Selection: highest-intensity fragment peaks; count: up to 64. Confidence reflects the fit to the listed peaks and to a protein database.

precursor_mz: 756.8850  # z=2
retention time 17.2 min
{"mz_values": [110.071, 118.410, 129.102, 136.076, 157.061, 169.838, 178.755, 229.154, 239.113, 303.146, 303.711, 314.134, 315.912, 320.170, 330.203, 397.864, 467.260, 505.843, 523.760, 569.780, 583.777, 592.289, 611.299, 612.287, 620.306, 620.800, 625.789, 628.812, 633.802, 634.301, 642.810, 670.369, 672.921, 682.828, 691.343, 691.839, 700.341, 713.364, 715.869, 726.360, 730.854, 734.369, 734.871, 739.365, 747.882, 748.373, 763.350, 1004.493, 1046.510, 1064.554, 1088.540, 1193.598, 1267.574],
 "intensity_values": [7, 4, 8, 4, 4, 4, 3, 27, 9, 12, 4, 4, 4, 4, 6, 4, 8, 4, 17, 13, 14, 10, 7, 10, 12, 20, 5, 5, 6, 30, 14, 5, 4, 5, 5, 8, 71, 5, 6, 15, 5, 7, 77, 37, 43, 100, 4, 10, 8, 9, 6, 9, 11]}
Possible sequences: {"YREGAQANRHTPL": "99%"}
Formula: C64H101N23O20
Mass error: -2.6 ppm
Share of listed intensity explained: 50%
Backbone bonds with an ion: 6 of 12
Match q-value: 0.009
From protein: Methylcrotonoyl-CoA carboxylase subunit alpha, mitochondrial (MCCC1, Q96RQ3)
Residues: 699-711
Observed mass: 1511.755 Da
Order not shown by the fragments: Y1-R2, G4-R9
Ions assigned:
110.071	Imm-H
136.076	Imm-Y
229.154	y2
239.113	internal-HT
303.146	b2-NH3
320.170	b2
330.203	y3
467.260	y4
523.760	b9++
583.777	b10-NH3++
592.289	b10++
633.802	b11-H2O++
634.301	b11-NH3++
642.810	b11++
682.828	b12-NH3++
691.343	b12++
691.839	b12++ iso1
747.882	precursor-H2O++
748.373	precursor-NH3++
1046.510	b9
1064.554	y10
1193.598	y11
1267.574	b11-NH3

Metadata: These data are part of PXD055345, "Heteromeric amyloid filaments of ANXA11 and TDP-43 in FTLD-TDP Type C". The sample was prepared from Homo sapiens. Protease used: chymotrypsin. Precursors were fragmented using HCD; instrument: Q Exactive Plus.